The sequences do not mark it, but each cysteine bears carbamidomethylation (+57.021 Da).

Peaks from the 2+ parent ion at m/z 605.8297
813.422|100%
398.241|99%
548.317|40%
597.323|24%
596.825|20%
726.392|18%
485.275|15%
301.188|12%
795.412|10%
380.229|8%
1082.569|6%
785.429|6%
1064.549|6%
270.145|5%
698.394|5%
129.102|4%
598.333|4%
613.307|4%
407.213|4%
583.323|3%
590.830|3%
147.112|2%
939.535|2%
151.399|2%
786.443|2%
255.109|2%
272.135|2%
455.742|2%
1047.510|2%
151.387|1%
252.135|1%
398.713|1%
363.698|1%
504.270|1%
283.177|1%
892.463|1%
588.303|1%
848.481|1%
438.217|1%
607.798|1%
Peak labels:
  147.112 y(1)
  301.188 y(3)
  398.241 y(4)
  485.275 y(5)
  939.535 y(9)
  548.317 y(10)++
  272.135 b(2)
  613.307 b(5)
  726.392 b(6)
  363.698 b(6)++
  813.422 b(7)
  407.213 b(7)++
  455.742 b(8)++
  504.270 b(9)++
  1064.549 b(10)
  129.102 y(1)-H2O
  283.177 y(3)-H2O
  380.229 y(4)-H2O
  255.109 b(2)-NH3
  795.412 b(7)-H2O
  892.463 b(8)-H2O
  1047.510 b(10)-NH3
  698.394 a(6)
  785.429 a(7)
  596.825 precursor-H2O++
  597.323 precursor-NH3++
  252.135 PPG internal
Assignment: DRVNQLSPPGK
Chance of being right: 99%
Alternative assignments: n/a
Elemental formula: C51H87N17O17
Theoretical neutral mass: 1209.6466 Da
Precursor error: -1.4 ppm
Share of listed intensity explained: 92%
Source protein: BMP/retinoic acid-inducible neural-specific protein 2 (BRINP2, Q9C0B6)
Taxon: Homo sapiens

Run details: This one is from Homo sapiens. Protein cleavage by trypsin. The method of fragmentation was HCD.